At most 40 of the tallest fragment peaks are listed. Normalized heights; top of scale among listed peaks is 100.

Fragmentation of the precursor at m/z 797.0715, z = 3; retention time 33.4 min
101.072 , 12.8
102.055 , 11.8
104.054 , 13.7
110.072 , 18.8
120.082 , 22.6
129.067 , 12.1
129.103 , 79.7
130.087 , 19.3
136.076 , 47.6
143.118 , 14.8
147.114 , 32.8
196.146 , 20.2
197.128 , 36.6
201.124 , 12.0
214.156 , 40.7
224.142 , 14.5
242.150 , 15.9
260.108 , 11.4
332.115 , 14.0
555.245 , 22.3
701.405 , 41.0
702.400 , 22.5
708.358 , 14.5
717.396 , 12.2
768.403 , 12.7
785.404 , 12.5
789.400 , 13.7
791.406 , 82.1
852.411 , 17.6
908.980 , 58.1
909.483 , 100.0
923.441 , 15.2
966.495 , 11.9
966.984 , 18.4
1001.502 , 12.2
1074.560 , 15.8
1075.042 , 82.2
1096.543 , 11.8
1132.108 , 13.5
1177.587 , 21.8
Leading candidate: QLSEDPWTRVPDTYPVGAMVK (90%)
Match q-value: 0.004
Source protein: Small ribosomal subunit protein bS1 (C3Y92_01540, A0A4P6HG13)
Precursor neutral mass: 2388.193 Da
Assigned peaks: 147.114: y1 +K, 701.405: y7, 1177.587: y11, 908.980: y16++, 966.495: y17++ +D, 242.150: b2 +QL, 129.103: y1-H2O, 130.087: y1-NH3, 224.142: b2-H2O, 555.245: b5-H2O, 101.072: a1, 214.156: a2, 791.406: p-NH3+++, 129.067: internal GA, 197.128: internal VP, 201.124: internal LS, 260.108: internal GAM, 102.055: imm(E), 104.054: imm(M), 136.076: imm(Y), 909.483: y16++ M+1

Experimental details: Sample conditions: material: cells; genotype: wild type; treatment: electron donor: methanol; dose: 20 mM; medium: sulfate basal medium with cobalt and vitamin B12; time: mid-exponential phase. Digested with trypsin. The measurements used Orbitrap Exploris 480 as the mass spectrometer and HCD for fragmentation.